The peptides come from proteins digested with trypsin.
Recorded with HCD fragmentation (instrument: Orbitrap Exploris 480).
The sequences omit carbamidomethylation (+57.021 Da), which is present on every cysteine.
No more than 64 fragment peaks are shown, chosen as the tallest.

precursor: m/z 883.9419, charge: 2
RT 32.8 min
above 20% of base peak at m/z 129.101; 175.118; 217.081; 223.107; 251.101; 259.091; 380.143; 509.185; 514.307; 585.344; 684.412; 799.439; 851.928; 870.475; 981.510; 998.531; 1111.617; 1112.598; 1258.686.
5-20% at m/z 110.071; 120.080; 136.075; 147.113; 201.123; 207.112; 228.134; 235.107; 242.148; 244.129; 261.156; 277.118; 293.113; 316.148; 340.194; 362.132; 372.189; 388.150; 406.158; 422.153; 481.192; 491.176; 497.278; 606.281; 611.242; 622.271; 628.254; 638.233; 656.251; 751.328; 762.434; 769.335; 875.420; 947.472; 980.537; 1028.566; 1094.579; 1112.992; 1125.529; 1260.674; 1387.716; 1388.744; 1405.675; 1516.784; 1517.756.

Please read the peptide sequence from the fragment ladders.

The precursor at m/z 883.9419, charge 2+, has a neutral mass of 1765.869 Da.

Beginning at water plus a proton (19.018), read the y ions from the C-terminus:
y1 175.118: +156.100 = R
y ion 514.307: +339.189 = a gap of unknown composition
y ion 585.344: +71.037 = A
y ion 684.412: +99.068 = V
y ion 799.439: +115.027 = D
y ion 870.475: +71.036 = A
y ion 998.531: +128.056 = Q
y ion 1111.617: +113.086 = L/I
y ion 1258.686: +147.069 = F
y ion 1387.716: +129.030 = E
Gap from the last y ion to MH+: 379.16 = a gap of unknown composition

b series, read from the N-terminus, starting from a proton (1.007):
b2 251.101: +250.094 = maybe S + Y; order not shown
b3 380.143: +129.042 = E
b4 509.185: +129.042 = E
b5 656.251: +147.066 = F
b6 769.335: +113.084 = L/I

The steps fix [250.094 Da]EEFLQADVA[339.189 Da]R, where a mass stands for residues that they leave open. Mass does not tell L from I, so L stands for either.

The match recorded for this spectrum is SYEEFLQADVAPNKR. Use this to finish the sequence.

250.094: SY, 250.095 by calculation
339.189: PNK, 339.191 by calculation
Calculated mass 1765.864 Da; observed 1765.869 Da.

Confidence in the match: confident, 99%
Annotated peaks:
y9: 998.531
y8: 870.475
a2: 223.107
y10: 1111.617
y6: 684.412
b2: 251.101
y4: 514.307
y1: 175.118
y7: 799.439
y5: 585.344
b4: 509.185
y11: 1258.686
b3: 380.143
int(EE): 259.091
y9-NH3: 981.510
immonium F: 120.080
immonium Y: 136.075
int(EEF): 406.158
b5: 656.251
y12: 1387.716
a5: 628.254
b4-H2O: 491.176
int(YEE): 422.153
b6: 769.335
int(YE): 293.113
b6-H2O: 751.328
int(PNK): 340.194
int(EEF-H2O): 388.150
y4-NH3: 497.278
int(FL): 261.156
int(LQ): 242.148
a4: 481.192
int(EF): 277.118
b3-H2O: 362.132
parent-NH3++: 875.420